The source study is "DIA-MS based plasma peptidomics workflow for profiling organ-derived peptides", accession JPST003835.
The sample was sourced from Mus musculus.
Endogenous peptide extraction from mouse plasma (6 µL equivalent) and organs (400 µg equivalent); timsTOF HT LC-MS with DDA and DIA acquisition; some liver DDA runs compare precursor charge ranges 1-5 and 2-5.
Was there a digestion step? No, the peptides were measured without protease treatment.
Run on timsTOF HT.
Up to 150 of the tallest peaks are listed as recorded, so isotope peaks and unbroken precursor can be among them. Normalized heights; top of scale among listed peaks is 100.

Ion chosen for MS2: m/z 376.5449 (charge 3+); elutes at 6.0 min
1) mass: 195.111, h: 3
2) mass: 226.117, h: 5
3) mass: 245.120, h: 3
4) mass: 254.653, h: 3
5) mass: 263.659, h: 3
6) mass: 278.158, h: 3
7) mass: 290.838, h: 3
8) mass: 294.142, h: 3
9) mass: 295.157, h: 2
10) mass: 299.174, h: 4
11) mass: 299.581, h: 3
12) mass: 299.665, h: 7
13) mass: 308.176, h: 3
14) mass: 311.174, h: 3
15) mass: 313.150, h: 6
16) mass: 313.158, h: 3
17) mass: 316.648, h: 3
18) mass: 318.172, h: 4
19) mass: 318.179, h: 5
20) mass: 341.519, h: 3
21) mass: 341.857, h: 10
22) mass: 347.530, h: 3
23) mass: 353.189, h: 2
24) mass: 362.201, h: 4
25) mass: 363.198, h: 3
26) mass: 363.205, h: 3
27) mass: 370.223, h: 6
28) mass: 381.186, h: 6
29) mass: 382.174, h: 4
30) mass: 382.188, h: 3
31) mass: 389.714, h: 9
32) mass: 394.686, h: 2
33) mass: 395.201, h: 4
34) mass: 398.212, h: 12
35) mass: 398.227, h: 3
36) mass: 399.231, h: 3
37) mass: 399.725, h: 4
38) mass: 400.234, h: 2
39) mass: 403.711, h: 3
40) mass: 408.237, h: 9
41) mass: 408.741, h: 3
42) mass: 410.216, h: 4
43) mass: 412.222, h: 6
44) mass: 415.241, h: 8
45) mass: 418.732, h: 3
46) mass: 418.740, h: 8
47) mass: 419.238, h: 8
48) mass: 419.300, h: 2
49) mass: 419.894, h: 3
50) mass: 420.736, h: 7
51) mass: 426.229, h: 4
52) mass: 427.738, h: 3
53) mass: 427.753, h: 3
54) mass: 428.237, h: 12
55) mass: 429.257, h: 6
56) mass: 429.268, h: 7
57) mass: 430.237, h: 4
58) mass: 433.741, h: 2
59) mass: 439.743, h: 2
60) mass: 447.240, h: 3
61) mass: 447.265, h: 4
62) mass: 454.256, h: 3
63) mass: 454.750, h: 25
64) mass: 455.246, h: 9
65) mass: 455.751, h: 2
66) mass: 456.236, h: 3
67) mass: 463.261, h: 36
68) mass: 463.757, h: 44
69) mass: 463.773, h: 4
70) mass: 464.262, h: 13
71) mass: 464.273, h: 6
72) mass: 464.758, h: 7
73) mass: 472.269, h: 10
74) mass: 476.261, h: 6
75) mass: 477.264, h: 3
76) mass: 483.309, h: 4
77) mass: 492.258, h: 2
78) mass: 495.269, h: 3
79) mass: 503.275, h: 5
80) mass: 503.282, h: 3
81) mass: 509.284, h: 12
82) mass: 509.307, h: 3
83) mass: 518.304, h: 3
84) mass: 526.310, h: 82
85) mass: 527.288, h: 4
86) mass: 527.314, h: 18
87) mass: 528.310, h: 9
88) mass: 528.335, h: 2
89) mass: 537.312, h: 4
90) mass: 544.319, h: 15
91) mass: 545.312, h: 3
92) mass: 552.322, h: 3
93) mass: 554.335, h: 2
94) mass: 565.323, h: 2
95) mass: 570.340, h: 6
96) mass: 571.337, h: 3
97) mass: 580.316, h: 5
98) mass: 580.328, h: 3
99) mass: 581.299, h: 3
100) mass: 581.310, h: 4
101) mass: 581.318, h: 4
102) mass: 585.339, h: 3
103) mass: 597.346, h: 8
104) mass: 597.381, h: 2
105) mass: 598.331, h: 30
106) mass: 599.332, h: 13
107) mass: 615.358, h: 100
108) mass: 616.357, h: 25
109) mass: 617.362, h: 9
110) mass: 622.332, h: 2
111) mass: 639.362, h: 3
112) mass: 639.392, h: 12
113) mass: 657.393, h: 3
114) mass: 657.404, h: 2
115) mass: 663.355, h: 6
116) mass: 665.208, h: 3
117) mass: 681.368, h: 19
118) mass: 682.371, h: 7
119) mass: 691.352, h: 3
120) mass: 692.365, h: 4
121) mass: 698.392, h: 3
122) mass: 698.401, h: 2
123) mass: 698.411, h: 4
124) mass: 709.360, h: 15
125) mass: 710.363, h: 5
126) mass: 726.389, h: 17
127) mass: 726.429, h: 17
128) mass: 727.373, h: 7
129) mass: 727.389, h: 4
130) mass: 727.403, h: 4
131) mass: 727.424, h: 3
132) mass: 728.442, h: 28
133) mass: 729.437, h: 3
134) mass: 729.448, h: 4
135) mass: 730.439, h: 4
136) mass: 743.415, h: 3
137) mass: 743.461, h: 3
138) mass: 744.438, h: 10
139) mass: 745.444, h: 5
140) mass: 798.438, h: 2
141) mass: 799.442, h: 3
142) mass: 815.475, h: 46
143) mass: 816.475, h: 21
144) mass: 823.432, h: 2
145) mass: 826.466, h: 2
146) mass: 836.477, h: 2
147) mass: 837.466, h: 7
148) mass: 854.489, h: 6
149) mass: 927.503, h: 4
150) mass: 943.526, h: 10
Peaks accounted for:
615.358	y6
526.310	int(PRGSK)
815.475	y8
463.757	y9-NH3 2+
463.261	y9-H2O 2+
598.331	y6-NH3
728.442	y7
616.357	y6 isotope
816.475	y8 isotope
527.314	int(PRGSK) isotope
599.332	y6-NH3 isotope
464.262	y9-NH3 2+ isotope
398.212	int(PRGS)
943.526	y9
472.269	y9 2+
617.362	y6 2nd isotope
408.237	y8 2+
597.346	y6-H2O
299.665	y6-NH3 2+
429.257	int(RGSK)
313.150	b3
412.222	b8 2+
299.174	y6-H2O 2+
382.174	b4-H2O
362.201	y4
399.725	y8-NH3 2+
729.448	y7 isotope
403.711	b8-NH3 2+
308.176	y6 2+
408.741	y8 2+ isotope
347.530	y10 3+
518.304	y5
823.432	b8
798.438	y8-NH3
Sequence: SPQSLPRGSKA - very high
Molecular formula: C47H82N16O16 | Monoisotopic mass: 1126.6095 Da | Precursor error: +3.0 ppm | Intensity explained: 51% | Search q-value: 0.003 | Neutral mass: 1126.613 Da | Stretches of unproven order: S9-A11